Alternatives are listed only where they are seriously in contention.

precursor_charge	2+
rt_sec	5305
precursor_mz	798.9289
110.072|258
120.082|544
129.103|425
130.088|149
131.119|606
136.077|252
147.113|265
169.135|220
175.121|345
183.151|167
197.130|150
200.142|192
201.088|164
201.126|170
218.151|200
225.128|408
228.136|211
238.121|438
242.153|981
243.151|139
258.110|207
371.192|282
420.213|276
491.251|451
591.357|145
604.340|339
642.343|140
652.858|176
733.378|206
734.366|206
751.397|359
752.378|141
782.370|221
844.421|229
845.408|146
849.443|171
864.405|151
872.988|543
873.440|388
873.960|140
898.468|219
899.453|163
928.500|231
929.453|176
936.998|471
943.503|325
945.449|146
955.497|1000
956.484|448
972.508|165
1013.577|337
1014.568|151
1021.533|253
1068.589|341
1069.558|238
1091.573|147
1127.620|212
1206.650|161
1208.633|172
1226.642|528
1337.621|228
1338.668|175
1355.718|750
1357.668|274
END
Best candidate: IQEGTLGFFIASDAK
Probability: 99%
PTMs: none
Molecular formula: C73H113N17O23
Explained intensity: 47%
Backbone bonds with an ion: 11 of 14
Species: Homo sapiens
Precursor neutral mass: 1595.843 Da
Assigned peaks: 120.082 is immonium F, 129.103 is y1-H2O, 130.088 is y1-NH3, 147.113 is y1, 200.142 is y2-H2O, 201.126 is y2-NH3, 218.151 is y2, 225.128 is b2-NH3, 242.153 is b2, 371.192 is b3, 420.213 is y4, 491.251 is y5, 604.340 is y6, 642.343 is b6, 733.378 is y7-H2O, 734.366 is y7-NH3, 751.397 is y7, 898.468 is y8, 955.497 is y9, 1068.589 is y10, 1208.633 is y12-H2O, 1226.642 is y12, 1338.668 is y13-NH3, 1355.718 is y13

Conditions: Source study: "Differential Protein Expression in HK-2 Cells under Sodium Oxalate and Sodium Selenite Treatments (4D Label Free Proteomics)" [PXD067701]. Material from Homo sapiens was analysed. Protease used: trypsin. Instrument: Q Exactive, HCD.